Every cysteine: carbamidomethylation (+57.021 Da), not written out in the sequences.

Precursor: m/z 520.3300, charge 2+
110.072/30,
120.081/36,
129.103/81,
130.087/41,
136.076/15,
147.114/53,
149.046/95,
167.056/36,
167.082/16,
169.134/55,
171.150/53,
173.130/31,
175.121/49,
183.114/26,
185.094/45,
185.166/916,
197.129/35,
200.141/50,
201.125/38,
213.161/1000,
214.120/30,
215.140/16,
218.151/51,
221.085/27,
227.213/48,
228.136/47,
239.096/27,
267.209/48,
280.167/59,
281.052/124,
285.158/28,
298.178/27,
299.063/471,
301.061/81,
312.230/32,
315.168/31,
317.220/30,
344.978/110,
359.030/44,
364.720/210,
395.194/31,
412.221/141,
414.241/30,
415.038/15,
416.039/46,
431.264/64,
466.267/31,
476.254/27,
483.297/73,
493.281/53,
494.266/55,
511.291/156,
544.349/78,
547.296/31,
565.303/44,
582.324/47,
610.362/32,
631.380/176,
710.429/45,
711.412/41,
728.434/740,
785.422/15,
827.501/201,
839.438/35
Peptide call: IVVPSLNVAK
Chance of being right: 99%
Alternative assignments: none
Modified residues: none
Molecular formula: C48H86N12O13
Matched intensity: 71%
Cleavages seen: 8 of 9
Source protein: Exocyst complex component 3 (EXOC3, O60645)
Residues: 733-742
Organism: Homo sapiens
Residues the ladder does not order: I1-V2
Ions assigned: 129.10 is y1-18 | 130.09 is y1-17 | 147.11 is y1 | 167.08 is internal PS-18 | 169.13 is internal VP-28 | 185.09 is internal PS | 185.17 is a2 | 197.13 is internal VP | 200.14 is y2-18 | 201.13 is y2-17 | 213.16 is b2 | 214.12 is internal NV | 218.15 is y2 | 228.14 is internal LN | 280.17 is internal PSL-18 | 285.16 is internal NVA | 298.18 is internal PSL | 312.23 is b3 | 315.17 is internal SLN | 317.22 is y3 | 364.72 is y7(2+) | 412.22 is internal PSLN | 414.24 is y4-17 | 431.26 is y4 | 511.29 is internal PSLNV | 544.35 is y5 | 582.32 is internal PSLNVA | 631.38 is y6 | 710.43 is y7-18 | 711.41 is y7-17 | 728.43 is y7 | 827.50 is y8

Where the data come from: The analysed material came from Homo sapiens. Precursors were fragmented using HCD.